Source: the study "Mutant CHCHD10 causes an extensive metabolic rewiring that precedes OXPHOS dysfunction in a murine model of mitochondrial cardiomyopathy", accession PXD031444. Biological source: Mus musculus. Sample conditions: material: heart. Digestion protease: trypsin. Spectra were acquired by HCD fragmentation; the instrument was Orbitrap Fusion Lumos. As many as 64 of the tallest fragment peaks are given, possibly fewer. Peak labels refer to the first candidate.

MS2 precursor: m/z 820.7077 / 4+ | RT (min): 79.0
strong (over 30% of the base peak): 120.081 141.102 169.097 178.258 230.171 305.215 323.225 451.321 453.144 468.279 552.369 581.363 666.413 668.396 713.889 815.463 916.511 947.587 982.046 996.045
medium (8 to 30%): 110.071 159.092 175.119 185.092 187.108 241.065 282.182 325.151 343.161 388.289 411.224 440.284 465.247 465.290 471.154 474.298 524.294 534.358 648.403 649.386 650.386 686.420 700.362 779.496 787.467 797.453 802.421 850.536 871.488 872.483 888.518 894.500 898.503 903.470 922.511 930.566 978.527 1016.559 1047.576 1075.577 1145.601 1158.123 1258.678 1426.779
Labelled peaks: 120.08 is immonium F, 141.10 is int(PA-CO), 169.10 is int(PA), 185.09 is int(PS), 282.18 is int(PAL), 305.22 is tag ion, 343.16 is int(PSGT), 440.28 is a1, 451.32 is y1, 465.29 is y6-H2O 2+, 468.28 is b1, 474.30 is y6 2+, 534.36 is y2-H2O, 552.37 is y2, 581.36 is b2, 648.40 is y3-H2O, 649.39 is y3-NH3, 650.39 is b3-H2O, 666.41 is y3, 668.40 is b3, 779.50 is y4, 787.47 is a4, 797.45 is b4-H2O, 815.46 is b4, 850.54 is y5, 871.49 is y19 3+, 888.52 is a5, 898.50 is b5-H2O, 916.51 is b5, 922.51 is b11 2+, 930.57 is y6-NH3, 947.59 is y6, 978.53 is int(PEK(+304.21)DGF), 996.05 is b12 2+, 1158.12 is b16-H2O 2+
Call: (+304.21)-YLSFTPPEK(+304.21)DGFPSGTPALNTK(+304.21)
Chance of being right: 99%
Other candidates: none found
PTMs: a TMTpro tag on the N-terminus, a TMTpro tag on K9 and a TMTpro tag on K22 | Theoretical neutral mass: 3278.8009 Da | Precursor mass error: +0.3 ppm | Share of listed intensity explained: 63% | Backbone bonds with an ion: 13 of 21 | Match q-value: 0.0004 | From protein: Serine/threonine-protein kinase PAK 2 (Pak2, Q8CIN4) | Residues: 139-160 | Neutral mass: 3278.802 Da | Residues the ladder does not order: P6-G11, P13-T16